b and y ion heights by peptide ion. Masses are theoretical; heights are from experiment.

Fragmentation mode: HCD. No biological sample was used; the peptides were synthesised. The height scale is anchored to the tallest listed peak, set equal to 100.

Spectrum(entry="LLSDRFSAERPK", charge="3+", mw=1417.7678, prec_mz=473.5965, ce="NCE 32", peak_mz=[227.175, 244.166, 400.267, 495.778, 553.291, 596.807, 600.346, 653.349, 687.378, 834.447], height=[3, 1, 1, 8, 2, 100, 1, 48, 2, 2], ann=["b2+", "y2+", "y3+", "y8++", "y9++", "y10++", "y5+", "y11++", "y6+", "y7+"])

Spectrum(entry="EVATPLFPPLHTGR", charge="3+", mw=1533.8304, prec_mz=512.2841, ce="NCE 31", peak_mz=[175.119, 229.118, 235.627, 300.155, 333.188, 340.696, 389.222, 401.203, 462.756, 470.247, 519.298, 567.825, 583.331, 618.348, 680.384, 777.437, 924.505, 1037.589], height=[2, 16, 4, 7, 6, 10, 94, 3, 13, 10, 3, 30, 5, 2, 36, 100, 24, 5], ann=["y1+", "b2+", "y4++", "b3+", "y3+", "y6++", "y7++", "b4+", "y8++", "y4+", "y9++", "y10++", "y5+", "y11++", "y6+", "y7+", "y8+", "y9+"])

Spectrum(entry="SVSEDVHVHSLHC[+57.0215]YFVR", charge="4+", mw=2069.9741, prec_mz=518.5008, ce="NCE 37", peak_mz=[175.119, 187.108, 274.187, 403.182, 421.256, 441.208, 485.575, 497.750, 518.598, 541.266, 556.940, 584.319, 609.795, 628.965, 659.330, 727.859, 744.350, 777.393, 834.907, 881.409, 899.428, 994.493, 1081.525, 1218.584, 1317.652], height=[43, 41, 11, 6, 16, 43, 20, 5, 9, 15, 6, 33, 60, 18, 27, 32, 100, 14, 17, 47, 6, 22, 45, 48, 10], ann=["y1+", "b2+", "y2+", "b4+", "y3+", "y6++", "y11+++", "y7++", "y12+++", "y8++", "y13+++", "y4+", "y9++", "y15+++", "y10++", "y11++", "y5+", "y12++", "y13++", "y6+", "y14++", "y7+", "y8+", "y9+", "y10+"])

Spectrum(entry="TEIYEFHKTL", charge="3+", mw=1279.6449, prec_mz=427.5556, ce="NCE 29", peak_mz=[132.102, 231.098, 233.150, 249.655, 323.190, 344.182, 361.245, 387.711, 469.243, 498.303, 507.245, 524.759, 525.785, 575.282, 590.306, 645.372, 774.414, 937.478, 1048.510], height=[12, 91, 22, 5, 14, 7, 34, 9, 100, 33, 3, 5, 64, 1, 13, 32, 39, 48, 1], ann=["y1+", "b2+", "y2+", "y4++", "y5++", "b3+", "y3+", "y6++", "y7++", "y4+", "b4+", "b8++", "y8++", "b9++", "y9++", "y5+", "y6+", "y7+", "b8+"])

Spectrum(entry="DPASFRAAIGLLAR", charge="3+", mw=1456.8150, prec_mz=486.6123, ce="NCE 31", peak_mz=[175.119, 213.087, 246.156, 284.124, 359.240, 371.156, 373.185, 408.704, 470.806, 472.324, 529.346, 544.340, 587.856, 623.375, 642.430, 671.901, 713.467, 745.363, 784.504, 816.400, 986.505], height=[6, 16, 5, 7, 13, 2, 5, 5, 3, 6, 34, 19, 77, 100, 7, 6, 2, 1, 2, 7, 2], ann=["y1+", "b2+", "y2+", "b3+", "y3+", "b4+", "b7++", "b8++", "y9++", "y4+", "y5+", "y10++", "y11++", "y12++", "y6+", "y13++", "y7+", "b7+", "y8+", "b8+", "b10+"])

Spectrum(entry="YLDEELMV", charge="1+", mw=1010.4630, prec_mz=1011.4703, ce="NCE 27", peak_mz=[249.127, 277.155, 392.182, 521.224, 650.267, 763.351, 894.391], height=[7, 18, 34, 25, 100, 97, 38], ann=["y2+", "b2+", "b3+", "b4+", "b5+", "b6+", "b7+"])

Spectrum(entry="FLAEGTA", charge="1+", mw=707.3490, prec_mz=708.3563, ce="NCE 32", peak_mz=[191.103, 248.124, 261.160, 332.197, 377.167, 448.204, 461.239, 518.261], height=[13, 12, 100, 47, 9, 6, 7, 2], ann=["y2+", "y3+", "b2+", "b3+", "y4+", "y5+", "b4+", "b5+"])

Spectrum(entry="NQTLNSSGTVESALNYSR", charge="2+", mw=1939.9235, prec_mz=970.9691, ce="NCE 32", peak_mz=[175.119, 243.109, 262.151, 344.156, 425.214, 457.241, 539.257, 571.283, 652.341, 658.315, 723.378, 810.410, 939.453, 1038.521, 1139.569, 1196.591, 1283.623, 1370.655, 1484.698, 1597.782, 1698.829], height=[9, 83, 15, 35, 20, 5, 29, 2, 22, 3, 15, 51, 65, 37, 26, 70, 71, 71, 100, 37, 31], ann=["y1+", "b2+", "y2+", "b3+", "y3+", "b4+", "y4+", "b5+", "y5+", "b6+", "y6+", "y7+", "y8+", "y9+", "y10+", "y11+", "y12+", "y13+", "y14+", "y15+", "y16+"])

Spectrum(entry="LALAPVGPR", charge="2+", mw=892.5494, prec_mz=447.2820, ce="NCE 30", peak_mz=[175.119, 185.128, 263.161, 298.213, 298.679, 329.193, 369.250, 428.262, 525.314, 596.352, 709.436, 780.473], height=[1, 55, 42, 27, 3, 7, 4, 5, 100, 47, 65, 25], ann=["y1+", "b2+", "y5++", "b3+", "y6++", "y3+", "b4+", "y4+", "y5+", "y6+", "y7+", "y8+"])

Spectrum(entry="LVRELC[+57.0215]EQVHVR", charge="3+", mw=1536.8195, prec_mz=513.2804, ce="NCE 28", peak_mz=[175.119, 206.127, 274.187, 411.246, 450.734, 510.315, 514.763, 611.388, 632.827, 638.373, 663.341, 712.875, 767.416, 771.418, 900.461, 1028.519], height=[25, 25, 25, 100, 25, 75, 25, 38, 12, 38, 25, 25, 25, 25, 38, 25], ann=["y1+", "y3++", "y2+", "y3+", "b7++", "y4+", "b8++", "b5+", "b10++", "y5+", "y10++", "y11++", "y6+", "b6+", "b7+", "b8+"])

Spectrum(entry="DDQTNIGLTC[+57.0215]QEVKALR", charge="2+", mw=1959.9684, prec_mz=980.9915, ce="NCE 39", peak_mz=[175.119, 231.061, 288.203, 359.120, 359.240, 460.167, 487.335, 502.271, 552.795, 574.210, 586.404, 637.848, 687.294, 694.390, 715.446, 744.316, 843.505, 1003.535, 1104.583, 1217.667, 1274.688, 1387.773, 1501.816, 1602.863], height=[34, 36, 11, 31, 27, 19, 21, 2, 4, 5, 26, 4, 6, 2, 11, 2, 13, 24, 44, 18, 100, 18, 11, 6], ann=["y1+", "b2+", "y2+", "b3+", "y3+", "b4+", "y4+", "y8++", "y9++", "b5+", "y5+", "y11++", "b6+", "y12++", "y6+", "b7+", "y7+", "y8+", "y9+", "y10+", "y11+", "y12+", "y13+", "y14+"])

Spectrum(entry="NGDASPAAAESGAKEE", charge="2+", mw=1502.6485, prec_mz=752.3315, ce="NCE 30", peak_mz=[148.060, 172.072, 277.103, 287.099, 358.136, 405.198, 445.168, 476.235, 530.251, 533.257, 620.289, 749.331, 820.368, 891.405, 962.443, 1059.495, 1146.527, 1217.564, 1332.591], height=[7, 42, 4, 42, 24, 15, 20, 6, 21, 6, 22, 13, 22, 17, 5, 100, 28, 12, 5], ann=["y1+", "b2+", "y2+", "b3+", "b4+", "y3+", "b5+", "y4+", "y11++", "y5+", "y6+", "y7+", "y8+", "y9+", "y10+", "y11+", "y12+", "y13+", "y14+"])